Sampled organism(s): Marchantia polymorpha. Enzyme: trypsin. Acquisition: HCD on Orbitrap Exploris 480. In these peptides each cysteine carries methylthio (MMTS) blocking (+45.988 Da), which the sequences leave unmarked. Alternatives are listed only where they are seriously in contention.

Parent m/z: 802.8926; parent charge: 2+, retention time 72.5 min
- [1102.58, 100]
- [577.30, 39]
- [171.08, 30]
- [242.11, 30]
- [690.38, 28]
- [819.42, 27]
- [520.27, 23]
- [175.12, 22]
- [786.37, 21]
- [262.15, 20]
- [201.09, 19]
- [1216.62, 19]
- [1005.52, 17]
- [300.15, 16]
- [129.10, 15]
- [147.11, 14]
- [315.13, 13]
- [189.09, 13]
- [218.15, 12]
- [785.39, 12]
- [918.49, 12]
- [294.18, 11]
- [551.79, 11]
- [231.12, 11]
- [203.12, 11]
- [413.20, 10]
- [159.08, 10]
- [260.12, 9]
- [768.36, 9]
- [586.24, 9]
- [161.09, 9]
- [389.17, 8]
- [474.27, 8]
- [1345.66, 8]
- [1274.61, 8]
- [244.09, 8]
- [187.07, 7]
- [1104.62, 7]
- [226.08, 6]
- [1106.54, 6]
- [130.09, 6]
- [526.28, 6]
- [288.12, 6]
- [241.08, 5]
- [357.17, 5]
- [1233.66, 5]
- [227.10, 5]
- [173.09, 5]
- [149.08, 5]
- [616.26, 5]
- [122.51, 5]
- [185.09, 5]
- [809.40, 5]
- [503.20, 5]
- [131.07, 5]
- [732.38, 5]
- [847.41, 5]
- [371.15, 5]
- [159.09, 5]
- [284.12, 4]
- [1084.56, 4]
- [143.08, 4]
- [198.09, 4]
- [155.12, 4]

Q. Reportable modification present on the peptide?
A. No, none.

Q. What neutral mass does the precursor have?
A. Neutral mass: 1603.771 Da; formula: (m/z − 1.00728) × 2.

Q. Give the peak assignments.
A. 147.11 is y1 +K; 294.18 is y2 +F; 520.27 is y4 +PE; 577.30 is y5 +G; 690.38 is y6 +L; 819.42 is y7 +E; 918.49 is y8 +V; 1005.52 is y9 +S; 1102.58 is y10 +P; 551.79 is y10²⁺; 1216.62 is y11 +N; 1345.66 is y12 +E; 189.09 is b2 +TS; 260.12 is b3 +A; 389.17 is b4 +E; 503.20 is b5 +N; 129.10 is y1-H2O; 130.09 is y1-NH3; 1084.56 is y10-H2O; 171.08 is b2-H2O; 242.11 is b3-H2O; 371.15 is b4-H2O; 768.36 is b8-H2O; 161.09 is a2; 159.08 is internal SA; 173.09 is internal AE-CO; 185.09 is internal PS; 201.09 is internal AE; 226.08 is internal EN-H2O; 227.10 is internal PE; 244.09 is internal EN; 284.12 is internal GPE; 288.12 is internal SAE; 300.15 is internal ELG; 315.13 is internal AEN; 413.20 is internal PSVE; 526.28 is internal PSVEL

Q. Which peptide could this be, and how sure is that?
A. TSAENPSVELGPEFK [99%]

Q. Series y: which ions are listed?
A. y1, y2, y4, y5, y6, y7, y8, y9, y10, y11 and y12.

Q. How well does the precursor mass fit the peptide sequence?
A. The calculated value is m/z 802.8938, and the resulting error is -1.4 ppm.

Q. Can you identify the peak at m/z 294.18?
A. m/z 294.18 is assigned as y2, that is, the last 2 residues (FK), charge 1+.